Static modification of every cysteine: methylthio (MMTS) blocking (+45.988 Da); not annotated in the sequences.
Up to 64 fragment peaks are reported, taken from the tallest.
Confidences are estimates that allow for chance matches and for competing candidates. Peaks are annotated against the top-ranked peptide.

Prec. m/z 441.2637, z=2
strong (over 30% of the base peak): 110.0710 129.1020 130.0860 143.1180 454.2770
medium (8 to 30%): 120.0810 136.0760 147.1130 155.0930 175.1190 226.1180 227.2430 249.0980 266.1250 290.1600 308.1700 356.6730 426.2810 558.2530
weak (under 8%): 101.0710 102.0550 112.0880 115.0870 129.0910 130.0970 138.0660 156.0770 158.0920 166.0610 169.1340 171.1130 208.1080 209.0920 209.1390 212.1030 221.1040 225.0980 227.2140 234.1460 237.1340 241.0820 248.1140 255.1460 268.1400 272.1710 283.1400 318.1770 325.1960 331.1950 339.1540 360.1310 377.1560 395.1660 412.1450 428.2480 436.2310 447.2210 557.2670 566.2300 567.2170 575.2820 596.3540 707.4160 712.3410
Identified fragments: y1 +K (147.11), y2 +S (234.15), y3 +P (331.20), y4 +P (428.25), b4 (454.28), y1-H2O (129.10), y1-NH3 (130.09), y7-H2O (707.42), b2-NH3 (237.13), a4 (426.28), imm. R-NH3 (112.09)
Peptide: RPSLPPSK
Confidence: high, 99%
Runners-up: none found
Elemental formula: C39H68N12O11
Explained intensity: 32%
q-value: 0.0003
Source protein: Zinc finger CCCH domain-containing protein 14 (ZC3H14, Q6PJT7)
Species: Homo sapiens
Neutral mass: 880.513 Da
Order not fixed by the main ion series: R1-L4

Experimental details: The sample derives from Homo sapiens. Experimental condition: strain: HEK293T; material: whole-cell lysate; extract: none (whole-cell digest); pool: Control-PEROXO and HA-PEROXO cells combined, high pH fractionated. Protein digestion was performed with trypsin. Tandem mass spectra were obtained on Q Exactive HF-X.